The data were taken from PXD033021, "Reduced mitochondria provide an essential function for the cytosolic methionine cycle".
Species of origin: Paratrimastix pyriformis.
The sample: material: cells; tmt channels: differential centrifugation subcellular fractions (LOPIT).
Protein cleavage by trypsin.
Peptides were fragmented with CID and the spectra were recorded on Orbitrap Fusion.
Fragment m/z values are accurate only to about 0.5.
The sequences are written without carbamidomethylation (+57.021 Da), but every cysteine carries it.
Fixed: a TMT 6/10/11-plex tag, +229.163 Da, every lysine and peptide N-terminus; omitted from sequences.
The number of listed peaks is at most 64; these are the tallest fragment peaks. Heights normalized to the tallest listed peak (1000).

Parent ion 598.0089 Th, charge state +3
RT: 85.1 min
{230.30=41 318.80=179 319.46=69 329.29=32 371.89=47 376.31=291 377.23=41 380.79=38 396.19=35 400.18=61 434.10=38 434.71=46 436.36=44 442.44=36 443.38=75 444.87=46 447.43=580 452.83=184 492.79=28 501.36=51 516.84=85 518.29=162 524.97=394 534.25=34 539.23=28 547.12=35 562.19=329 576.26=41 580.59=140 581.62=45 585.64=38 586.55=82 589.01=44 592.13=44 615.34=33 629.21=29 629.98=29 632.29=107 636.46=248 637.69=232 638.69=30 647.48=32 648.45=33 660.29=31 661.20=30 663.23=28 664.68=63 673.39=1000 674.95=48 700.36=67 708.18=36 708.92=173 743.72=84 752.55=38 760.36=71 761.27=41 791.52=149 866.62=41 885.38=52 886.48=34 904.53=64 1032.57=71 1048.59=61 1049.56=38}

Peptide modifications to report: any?
No reportable modification.

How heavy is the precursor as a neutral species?
1791.005 Da. Working: subtract the proton mass 1.00728 from the m/z, then multiply by 3.

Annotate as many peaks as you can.
376.31: y1
447.43: y2
518.29: y3
632.29: y4
760.36: y5
444.87: y6^2
576.26: b4
663.23: b5
791.52: b6
904.53: b7
452.83: b7^2
1032.57: b8
516.84: b8^2
580.59: b9^2
673.39: b11^2
708.92: b12^2 or y11-H2O^2
377.23: y1 M+1
761.27: y5 M+1

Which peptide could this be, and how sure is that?
  AGAFSQLQQNAAK	0.99

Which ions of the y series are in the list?
y1, y2, y3, y4, y5 and y6.

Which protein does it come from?
signal-recognition-particle GTPase (PAPYR_2106, A0ABQ8UQT5), residues 142 to 154.

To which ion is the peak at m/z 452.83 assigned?
The peak at m/z 452.83 is the ion b7^2, which here means the first 7 residues (AGAFSQL), charge 2+.

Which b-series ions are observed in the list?
b4, b5, b6, b7, b8, b9 and b11.